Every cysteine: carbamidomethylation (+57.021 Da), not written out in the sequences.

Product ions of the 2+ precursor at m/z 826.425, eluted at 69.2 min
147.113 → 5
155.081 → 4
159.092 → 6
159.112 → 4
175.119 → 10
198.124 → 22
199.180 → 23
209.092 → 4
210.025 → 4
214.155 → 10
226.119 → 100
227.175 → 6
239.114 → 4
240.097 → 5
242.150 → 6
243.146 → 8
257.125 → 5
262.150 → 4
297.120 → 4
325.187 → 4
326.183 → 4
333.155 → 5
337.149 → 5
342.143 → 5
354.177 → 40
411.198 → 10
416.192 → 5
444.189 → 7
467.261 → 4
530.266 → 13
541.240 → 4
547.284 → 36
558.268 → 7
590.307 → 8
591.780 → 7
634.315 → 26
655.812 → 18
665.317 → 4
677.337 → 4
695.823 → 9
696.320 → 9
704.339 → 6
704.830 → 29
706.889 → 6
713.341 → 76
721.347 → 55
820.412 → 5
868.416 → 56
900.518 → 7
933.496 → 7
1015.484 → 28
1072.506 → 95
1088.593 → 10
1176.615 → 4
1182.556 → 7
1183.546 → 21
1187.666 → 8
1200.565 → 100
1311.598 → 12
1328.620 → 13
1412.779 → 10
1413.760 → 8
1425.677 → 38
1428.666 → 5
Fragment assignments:
y1 175.12
y2 262.15
y5 547.28
y6 634.32
y7 721.35
y8 868.42
y9 1015.48
y10 1072.51
y11 1200.57
y12 1328.62
y13 1425.68
y13^2 713.34
b2 227.18
y11-H2O 1182.56
y11-NH3 1183.55
y11-H2O^2 591.78
y12-NH3 1311.60
y12-H2O^2 655.81
y13-H2O^2 704.34
y13-NH3^2 704.83
a2 199.18
PQ-CO internal 198.12
PQ internal 226.12
QQ internal 257.13
QGF internal 333.16
PQQ internal 354.18
PQQG internal 411.20
IPQQ internal 467.26
PQQGF internal 558.27
Ranking:
- LIPQQGFFSSPSTSR, high, 99%
Share of listed intensity explained: 80%
Backbone bonds with an ion: 11 of 14
Neutral mass: 1650.835 Da

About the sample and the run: The sample was taken from Homo sapiens. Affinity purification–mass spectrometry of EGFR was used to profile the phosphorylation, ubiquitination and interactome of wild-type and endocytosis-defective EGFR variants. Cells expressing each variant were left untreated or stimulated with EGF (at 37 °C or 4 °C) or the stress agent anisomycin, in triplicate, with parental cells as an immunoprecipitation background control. Sample details: material: cells; genotype: wild type EGFR; extract: EGFR immunoprecipitate; method: AP-MS, Q Exactive. Method used for fragmentation: HCD.